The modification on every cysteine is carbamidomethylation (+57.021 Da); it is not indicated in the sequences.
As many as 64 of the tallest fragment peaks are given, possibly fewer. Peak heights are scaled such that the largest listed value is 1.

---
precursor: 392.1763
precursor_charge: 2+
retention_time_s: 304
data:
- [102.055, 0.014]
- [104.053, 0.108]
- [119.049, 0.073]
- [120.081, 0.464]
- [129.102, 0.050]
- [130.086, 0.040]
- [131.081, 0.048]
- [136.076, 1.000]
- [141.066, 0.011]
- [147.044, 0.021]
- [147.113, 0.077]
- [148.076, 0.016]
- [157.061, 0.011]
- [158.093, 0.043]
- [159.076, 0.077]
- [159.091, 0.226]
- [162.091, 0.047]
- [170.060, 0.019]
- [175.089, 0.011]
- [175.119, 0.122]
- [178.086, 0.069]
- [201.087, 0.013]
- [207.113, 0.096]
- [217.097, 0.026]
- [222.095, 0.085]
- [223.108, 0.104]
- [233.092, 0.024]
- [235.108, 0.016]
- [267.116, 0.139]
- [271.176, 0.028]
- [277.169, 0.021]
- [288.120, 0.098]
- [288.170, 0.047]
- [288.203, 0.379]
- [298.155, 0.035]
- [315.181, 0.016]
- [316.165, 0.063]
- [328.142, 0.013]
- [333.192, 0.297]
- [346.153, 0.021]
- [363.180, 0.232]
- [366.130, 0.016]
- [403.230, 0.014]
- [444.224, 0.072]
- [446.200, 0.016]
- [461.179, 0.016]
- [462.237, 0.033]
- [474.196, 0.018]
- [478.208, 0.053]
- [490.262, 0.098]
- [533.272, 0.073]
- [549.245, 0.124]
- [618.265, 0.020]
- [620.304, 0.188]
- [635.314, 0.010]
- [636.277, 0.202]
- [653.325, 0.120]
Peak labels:
y1 +R: 175.119
y3 +GM: 363.180
y4 +D: 478.208
y5 +A: 549.245
y6 +S: 636.277
b2 +FS: 235.108
y1-NH3: 158.093
y3-NH3: 346.153
y4-NH3: 461.179
y6-H2O: 618.265
b2-H2O: 217.097
a2: 207.113
imm(M): 104.053
imm(F): 120.081
Putative peptide: FSADGMR
Reliability: 99%
Mods: none | Calculated monoisotopic mass: 782.3381 Da | Intensity explained: 29% | Backbone bonds with an ion: 5 of 6 | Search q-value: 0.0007 | Observed mass: 782.338 Da

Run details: The sample: material: cells. The protease used was trypsin. Recorded on Orbitrap Fusion Lumos.